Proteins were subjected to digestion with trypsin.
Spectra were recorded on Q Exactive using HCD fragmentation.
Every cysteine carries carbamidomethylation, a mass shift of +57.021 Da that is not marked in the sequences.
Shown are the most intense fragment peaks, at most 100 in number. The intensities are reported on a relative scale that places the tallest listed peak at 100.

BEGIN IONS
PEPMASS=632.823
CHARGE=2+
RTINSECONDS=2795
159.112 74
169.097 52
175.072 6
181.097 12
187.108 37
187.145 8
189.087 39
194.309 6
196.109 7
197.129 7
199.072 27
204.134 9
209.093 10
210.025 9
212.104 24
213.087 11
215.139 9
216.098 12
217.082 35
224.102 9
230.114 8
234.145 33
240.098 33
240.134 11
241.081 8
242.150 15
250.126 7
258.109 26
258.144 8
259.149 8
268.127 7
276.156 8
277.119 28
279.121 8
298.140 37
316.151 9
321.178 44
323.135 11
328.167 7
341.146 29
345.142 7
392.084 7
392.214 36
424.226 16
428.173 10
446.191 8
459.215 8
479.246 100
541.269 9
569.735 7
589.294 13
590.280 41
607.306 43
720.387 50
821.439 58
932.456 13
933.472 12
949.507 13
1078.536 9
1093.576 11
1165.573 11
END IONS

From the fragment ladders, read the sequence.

From precursor m/z 632.823 and charge 2+, the neutral mass comes to 1263.631 Da.

y series, C-terminal residue first, counted from water plus a proton (19.018):
y2 234.145: +215.127 = maybe K + S; order not shown
y3 321.178: +87.033 = S
y4 392.214: +71.036 = A
y5 479.246: +87.032 = S
y6 607.306: +128.060 = Q
y7 720.387: +113.081 = L/I
y8 821.439: +101.052 = T
y10 1078.536: +257.097 = maybe A + W, or C(+57.02) + P, or E + Q; order not shown
y11 1165.573: +87.037 = S
From the final y ion to the full peptide (MH+): 99.07 = V

In the b series, reading runs from the N-terminus and begins at a proton (1.007):
b2 187.108: +186.101 = maybe S + V; order not shown
b3 316.151: +129.043 = E

b 316.151 plus y 821.439 differs from the neutral mass plus two protons by 128.06 = Q

These steps get as far as VSEQTLQSAS<215.127>, leaving the gaps open. Each L may be isoleucine.

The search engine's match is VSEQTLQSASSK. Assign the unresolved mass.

SK weighs 215.127, for the gap of 215.127.
The whole peptide comes to 1263.631 Da, against 1263.631 measured.

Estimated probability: 99%
Ions assigned:
* 479.246 = y5
* 159.112 = a2
* 821.439 = y8
* 169.097 = b2-H2O
* 720.387 = y7
* 321.178 = y3
* 607.306 = y6
* 590.280 = y6-NH3
* 189.087 = int. SE-CO
* 298.140 = b3-H2O
* 187.108 = b2
* 392.214 = y4
* 217.082 = int. SE
* 240.098 = int. EQ-H2O
* 234.145 = y2
* 199.072 = int. SE-H2O
* 258.109 = int. EQ
* 212.104 = int. QT-H2O
* 242.150 = int. LQ
* 589.294 = y6-H2O
* 216.098 = int. QS
* 1165.573 = y11
* 215.139 = int. TL
* 316.151 = b3
* 1078.536 = y10
* 187.145 = int. TL-CO
* 446.191 = int. SEQT
* 230.114 = int. QT
* 197.129 = int. TL-H2O
* 345.142 = int. SEQ
* 175.072 = int. SS